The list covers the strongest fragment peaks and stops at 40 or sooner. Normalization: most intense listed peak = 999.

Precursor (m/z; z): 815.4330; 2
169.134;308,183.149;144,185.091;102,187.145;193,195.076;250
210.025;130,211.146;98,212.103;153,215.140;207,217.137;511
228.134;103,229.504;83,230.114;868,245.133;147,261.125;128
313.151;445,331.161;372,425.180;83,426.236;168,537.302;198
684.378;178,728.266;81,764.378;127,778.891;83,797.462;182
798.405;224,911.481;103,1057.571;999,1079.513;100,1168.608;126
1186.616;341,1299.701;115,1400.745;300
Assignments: 537.302 [y4], 684.378 [y5], 797.462 [y6], 1057.571 [y8], 1186.616 [y9], 1299.701 [y10], 1400.745 [y11], 230.114 [b2], 331.161 [b3], 1168.608 [y9-18], 212.103 [b2-18], 313.151 [b3-18], 426.236 [b4-18], 187.145 [TI-28 internal], 215.140 [TI internal], 261.125 [PY internal], 425.180 [FNY internal]
Possible identities:
1. TQTIEPYLFNYLK - 0.99
Precursor error: +3.9 ppm
Share of listed intensity explained: 66%
Bond coverage: 7 of 12
Order not fixed by the main ion series: T1-Q2, P6-Y7, N10-K13

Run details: The protein sample was treated with trypsin for digestion. Fragmentation mode: HCD.